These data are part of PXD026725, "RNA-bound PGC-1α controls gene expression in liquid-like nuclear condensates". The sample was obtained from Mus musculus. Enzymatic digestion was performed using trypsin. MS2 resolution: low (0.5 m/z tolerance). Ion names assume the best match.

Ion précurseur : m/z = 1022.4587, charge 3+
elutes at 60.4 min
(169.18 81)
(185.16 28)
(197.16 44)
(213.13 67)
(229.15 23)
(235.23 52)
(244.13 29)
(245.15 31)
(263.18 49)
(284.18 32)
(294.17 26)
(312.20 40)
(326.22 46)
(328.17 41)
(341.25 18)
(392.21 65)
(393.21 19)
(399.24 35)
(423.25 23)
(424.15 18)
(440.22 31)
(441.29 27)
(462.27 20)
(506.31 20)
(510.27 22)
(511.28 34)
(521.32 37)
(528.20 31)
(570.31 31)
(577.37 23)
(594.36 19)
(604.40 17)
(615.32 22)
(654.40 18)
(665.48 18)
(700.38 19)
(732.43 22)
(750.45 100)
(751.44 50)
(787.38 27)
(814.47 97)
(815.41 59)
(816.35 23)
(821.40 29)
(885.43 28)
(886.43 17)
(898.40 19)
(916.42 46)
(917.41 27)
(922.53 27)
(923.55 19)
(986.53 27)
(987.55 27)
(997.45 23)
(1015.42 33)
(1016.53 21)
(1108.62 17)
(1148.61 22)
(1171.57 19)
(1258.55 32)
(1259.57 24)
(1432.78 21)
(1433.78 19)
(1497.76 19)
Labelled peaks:
ion	m/z
y2	294.17
y3	423.25
y4	570.31
y6	814.47
y7	885.43
y8	986.53
y10	1171.57
b2	185.16
b3	284.18
b4	399.24
b5	528.20
b6	615.32
b8	787.38
b9	916.42
b10	1015.42
b12	1258.55
b5-18	510.27
b7-18	654.40
b9-18	898.40
b10-18	997.45
y5-17 or y12^2+	700.38
y6 13C	815.41
y7 13C	886.43
b9 13C	917.41
b10 13C	1016.53
b12 13C	1259.57
Sequence: SPVDESGDEVQDPDVPVENATAPFFEM(ox)K, 0.99
PTMs: oxidation on M27; Calculated mass: 3064.3495 Da; Explained intensity: 38%; Cleavages seen: 16 of 27